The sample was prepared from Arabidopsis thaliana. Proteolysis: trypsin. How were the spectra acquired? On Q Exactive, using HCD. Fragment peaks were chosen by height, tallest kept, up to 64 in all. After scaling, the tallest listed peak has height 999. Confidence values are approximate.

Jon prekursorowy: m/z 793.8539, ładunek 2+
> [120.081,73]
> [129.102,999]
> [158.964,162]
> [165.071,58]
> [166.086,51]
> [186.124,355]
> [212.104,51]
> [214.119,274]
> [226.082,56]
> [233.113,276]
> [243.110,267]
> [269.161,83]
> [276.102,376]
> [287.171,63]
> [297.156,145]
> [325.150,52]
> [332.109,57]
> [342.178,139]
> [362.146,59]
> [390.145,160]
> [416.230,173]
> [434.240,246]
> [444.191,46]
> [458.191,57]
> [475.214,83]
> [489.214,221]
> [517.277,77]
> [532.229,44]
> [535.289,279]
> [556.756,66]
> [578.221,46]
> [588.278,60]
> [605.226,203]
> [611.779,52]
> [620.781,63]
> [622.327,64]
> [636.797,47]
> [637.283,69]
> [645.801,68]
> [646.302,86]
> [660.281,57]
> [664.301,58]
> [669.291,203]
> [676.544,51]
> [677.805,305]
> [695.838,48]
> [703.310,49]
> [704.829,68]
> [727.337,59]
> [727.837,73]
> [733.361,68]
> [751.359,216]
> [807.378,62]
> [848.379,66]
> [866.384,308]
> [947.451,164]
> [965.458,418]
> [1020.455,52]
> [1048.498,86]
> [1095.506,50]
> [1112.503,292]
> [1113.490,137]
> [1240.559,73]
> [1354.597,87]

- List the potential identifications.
  GTKFTSEDVM(ox)QNVD
Est. probability: 0.99

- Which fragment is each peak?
  imm F at 120.081, int NV-CO at 186.124, int NV at 214.119, y2 at 233.113, int QN at 243.110, b3-H2O at 269.161, int M(ox)Q at 276.102, b3 at 287.171, int SED at 332.109, int QNV at 342.178, int M(ox)QN at 390.145, b4-H2O at 416.230, b4 at 434.240, y4-NH3 at 458.191, y4 at 475.214, int VM(ox)QN at 489.214, b5-H2O at 517.277, b5 at 535.289, b10 2+ at 556.756, y5-NH3 at 605.226, b11-H2O 2+ at 611.779, b11 2+ at 620.781, b6 at 622.327, b12-NH3 2+ at 669.291, b12 2+ at 677.805, y6-H2O at 703.310, b13 2+ at 727.337, b13 2+ iso1 at 727.837, b7-H2O at 733.361, b7 at 751.359, b8-H2O at 848.379, b8 at 866.384, b9-H2O at 947.451, b9 at 965.458, b10-CH4SO at 1048.498, b10 at 1112.503, b11 at 1240.559, b12 at 1354.597